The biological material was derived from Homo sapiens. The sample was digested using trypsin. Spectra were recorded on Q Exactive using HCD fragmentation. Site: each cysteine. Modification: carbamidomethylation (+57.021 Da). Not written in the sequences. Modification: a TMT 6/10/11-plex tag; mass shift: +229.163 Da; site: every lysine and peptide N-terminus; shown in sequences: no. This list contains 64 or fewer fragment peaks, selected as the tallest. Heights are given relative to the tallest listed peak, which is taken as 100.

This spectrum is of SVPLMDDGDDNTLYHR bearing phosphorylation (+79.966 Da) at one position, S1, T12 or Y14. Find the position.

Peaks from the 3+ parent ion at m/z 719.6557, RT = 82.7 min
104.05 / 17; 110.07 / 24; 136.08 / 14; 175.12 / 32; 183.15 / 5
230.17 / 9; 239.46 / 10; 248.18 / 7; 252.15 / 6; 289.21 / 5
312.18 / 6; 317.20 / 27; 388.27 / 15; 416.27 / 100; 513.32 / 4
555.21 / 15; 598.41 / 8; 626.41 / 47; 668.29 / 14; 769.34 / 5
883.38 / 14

Looking at y3 at 555.21 and y4 at 668.29, the match is with Y14, not with T12. The fragment evidence, b1 at 317.20, b2 at 416.27 and b4 at 626.41, agrees with Y14 but not with S1. Localized to Y14: SVPLMDDGDDNTLY(ph)HR.

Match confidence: high
Assigned peaks:
- M immonium, 104.05
- H immonium, 110.07
- Y immonium, 136.08
- y1, 175.12
- cleaved tag, 230.17
- a1, 289.21
- y2, 312.18
- b1, 317.20
- a2, 388.27
- b2, 416.27
- b3, 513.32
- y3, 555.21
- a4, 598.41
- b4, 626.41
- y4, 668.29
- y5, 769.34
- y6, 883.38